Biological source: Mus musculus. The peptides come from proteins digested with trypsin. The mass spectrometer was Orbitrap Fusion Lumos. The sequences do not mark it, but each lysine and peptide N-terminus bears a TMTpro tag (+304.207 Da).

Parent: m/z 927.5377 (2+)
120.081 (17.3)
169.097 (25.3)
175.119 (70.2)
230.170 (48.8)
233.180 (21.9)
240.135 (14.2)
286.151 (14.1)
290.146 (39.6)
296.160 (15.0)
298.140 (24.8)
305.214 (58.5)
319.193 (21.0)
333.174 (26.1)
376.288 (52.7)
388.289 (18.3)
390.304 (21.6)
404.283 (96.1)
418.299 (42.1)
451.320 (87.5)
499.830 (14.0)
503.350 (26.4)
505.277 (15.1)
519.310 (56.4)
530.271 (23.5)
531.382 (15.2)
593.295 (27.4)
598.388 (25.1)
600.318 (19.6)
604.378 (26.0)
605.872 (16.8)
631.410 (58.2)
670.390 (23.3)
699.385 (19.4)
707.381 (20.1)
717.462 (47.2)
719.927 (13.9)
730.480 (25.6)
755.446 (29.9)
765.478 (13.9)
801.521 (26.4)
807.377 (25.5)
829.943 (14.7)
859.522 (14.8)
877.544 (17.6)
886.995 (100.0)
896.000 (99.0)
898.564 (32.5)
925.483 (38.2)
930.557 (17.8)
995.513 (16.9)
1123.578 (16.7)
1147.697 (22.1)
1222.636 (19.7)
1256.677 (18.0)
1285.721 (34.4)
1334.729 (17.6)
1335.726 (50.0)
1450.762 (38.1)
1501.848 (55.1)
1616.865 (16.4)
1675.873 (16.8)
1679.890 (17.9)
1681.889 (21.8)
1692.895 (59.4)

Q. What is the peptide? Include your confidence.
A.
  VVQVFSEYFK | firm

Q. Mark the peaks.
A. 404.283 is b1 | 451.320 is y1 | 305.214 is whole tag | 631.410 is b3 | 376.288 is a1 | 503.350 is b2 | 730.480 is b4 | 598.388 is y2 | 1256.677 is b8 | 877.544 is b5 | 120.081 is F immonium | 859.522 is b5-H2O

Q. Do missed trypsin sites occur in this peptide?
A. Zero missed sites.

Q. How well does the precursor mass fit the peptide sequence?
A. By calculation the m/z is 927.5365, which means an error of +1.3 ppm.

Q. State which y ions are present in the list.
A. y1 and y2.

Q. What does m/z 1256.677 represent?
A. Peak at m/z 1256.677, assigned b8: the first 8 residues (VVQVFSEY), charge 1+.